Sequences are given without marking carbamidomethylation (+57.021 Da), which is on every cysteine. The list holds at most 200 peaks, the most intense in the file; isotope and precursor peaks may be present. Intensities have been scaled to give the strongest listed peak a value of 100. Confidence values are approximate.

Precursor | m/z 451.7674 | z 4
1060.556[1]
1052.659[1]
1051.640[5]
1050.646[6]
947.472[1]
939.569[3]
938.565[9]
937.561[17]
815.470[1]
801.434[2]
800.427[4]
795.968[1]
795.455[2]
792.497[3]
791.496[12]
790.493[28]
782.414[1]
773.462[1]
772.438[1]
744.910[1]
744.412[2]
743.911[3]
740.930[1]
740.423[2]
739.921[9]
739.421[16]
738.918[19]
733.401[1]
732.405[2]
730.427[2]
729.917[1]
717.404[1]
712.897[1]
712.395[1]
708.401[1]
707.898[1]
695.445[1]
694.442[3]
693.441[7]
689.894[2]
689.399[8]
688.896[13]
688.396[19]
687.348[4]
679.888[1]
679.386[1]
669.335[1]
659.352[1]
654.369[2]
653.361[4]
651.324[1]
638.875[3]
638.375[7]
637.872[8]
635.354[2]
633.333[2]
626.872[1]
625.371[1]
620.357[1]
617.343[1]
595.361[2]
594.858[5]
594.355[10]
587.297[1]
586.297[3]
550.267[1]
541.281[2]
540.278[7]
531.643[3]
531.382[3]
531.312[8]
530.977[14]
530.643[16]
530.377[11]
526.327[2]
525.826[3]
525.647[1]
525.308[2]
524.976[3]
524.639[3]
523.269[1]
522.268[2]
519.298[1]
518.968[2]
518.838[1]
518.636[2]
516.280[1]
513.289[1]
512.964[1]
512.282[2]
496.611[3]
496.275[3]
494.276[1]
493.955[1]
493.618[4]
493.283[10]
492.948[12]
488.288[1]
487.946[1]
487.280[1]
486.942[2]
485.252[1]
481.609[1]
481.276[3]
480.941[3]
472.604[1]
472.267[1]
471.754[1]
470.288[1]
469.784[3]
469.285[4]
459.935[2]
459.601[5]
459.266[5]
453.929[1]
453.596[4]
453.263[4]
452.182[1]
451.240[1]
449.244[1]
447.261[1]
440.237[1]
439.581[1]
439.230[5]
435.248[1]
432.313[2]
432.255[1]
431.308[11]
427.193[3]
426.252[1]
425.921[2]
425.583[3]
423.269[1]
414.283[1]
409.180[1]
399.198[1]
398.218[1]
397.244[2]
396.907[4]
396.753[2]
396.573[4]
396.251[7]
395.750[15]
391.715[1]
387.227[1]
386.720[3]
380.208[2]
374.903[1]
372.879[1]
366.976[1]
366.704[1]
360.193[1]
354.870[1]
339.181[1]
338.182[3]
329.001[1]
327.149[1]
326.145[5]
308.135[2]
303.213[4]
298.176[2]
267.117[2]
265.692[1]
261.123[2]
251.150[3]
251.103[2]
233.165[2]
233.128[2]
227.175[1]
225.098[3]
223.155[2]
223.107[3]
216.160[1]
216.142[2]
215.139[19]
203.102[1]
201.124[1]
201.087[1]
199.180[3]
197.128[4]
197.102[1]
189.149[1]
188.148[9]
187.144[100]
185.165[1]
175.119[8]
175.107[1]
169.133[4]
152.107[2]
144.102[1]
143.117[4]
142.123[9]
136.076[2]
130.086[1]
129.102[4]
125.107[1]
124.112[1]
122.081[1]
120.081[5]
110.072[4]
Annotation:
ion	m/z
a2	187.144
y6	790.493
y12++	738.918
y11++	688.396
b2	215.139
y7	937.561
y12++ isotope	739.421
y13+++	530.643
y6++	395.750
y13+++ isotope	530.977
y11++ isotope	688.896
y12+++	492.948
y6 isotope	791.496
y3	431.308
y4	530.377
y12+++ isotope	493.283
y9++	594.355
y12++ 2nd isotope	739.921
y7 isotope	938.565
a2 isotope	188.148
y10++	637.872
y1	175.119
y13+++ 2nd isotope	531.312
y11++ 2nd isotope	689.399
y5	693.441
y10++ isotope	638.375
y6++ isotope	396.251
y8	1050.646
y9++ isotope	594.858
int TSH	326.145
y11+++	459.266
imm. F	120.081
y11+++ isotope	459.601
y8 isotope	1051.640
int TSHL	439.230
y7++	469.285
imm. H	110.072
y9+++	396.573
y12+++ 2nd isotope	493.618
b2-H2O	197.128
y2	303.213
y9+++ isotope	396.907
y10++ 2nd isotope	638.875
int SH	225.098
y10+++	425.583
y8++	525.826
int HL	251.150
y6 2nd isotope	792.497
y7++ isotope	469.784
int IL-CO	199.180
y7 2nd isotope	939.569
int SHL	338.182
y13+++ 3rd isotope	531.643
y5 isotope	694.442
int TTSH	427.193
y3 isotope	432.313
y10+++ isotope	425.921
y11+++ 2nd isotope	459.935
int PY-CO	233.128
imm. Y	136.076
y13++	795.455
y9++ 2nd isotope	595.361
y12++ 3rd isotope	740.423
y8++ isotope	526.327
y6++ 2nd isotope	396.753
b2 isotope	216.142
int HL-CO	223.155
y9+++ 2nd isotope	397.244
int PY	261.123
int TSH-H2O	308.135
int TSHL isotope	440.237
y11-H2O++	679.386
y10+++ 2nd isotope	426.252
int TT	203.102
y4++	265.692
parent-H2O++++	447.261
int SHLF	485.252
y6-NH3	773.462
y11-H2O++ isotope	679.888
int PYV	360.193
int TT-CO	175.107
y3++	216.160
int HLF	398.218
b14++	815.470
y12-H2O++	729.917
y3-NH3	414.283
y12+++ 3rd isotope	493.955
a2 2nd isotope	189.149
int IL	227.175
int TSH isotope	327.149
int PYVK	488.288
y5 2nd isotope	695.445
y7++ 2nd isotope	470.288
int SH-CO	197.102
Hits:
1. TILTTSHLFPYVKKR 99%
Mass error: -0.1 ppm | Share of listed intensity explained: 77% | Bonds covered: 13 of 14 | Neutral mass: 1803.040 Da

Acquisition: The analysed material came from Homo sapiens. The digesting enzyme was trypsin. Fragmented using HCD.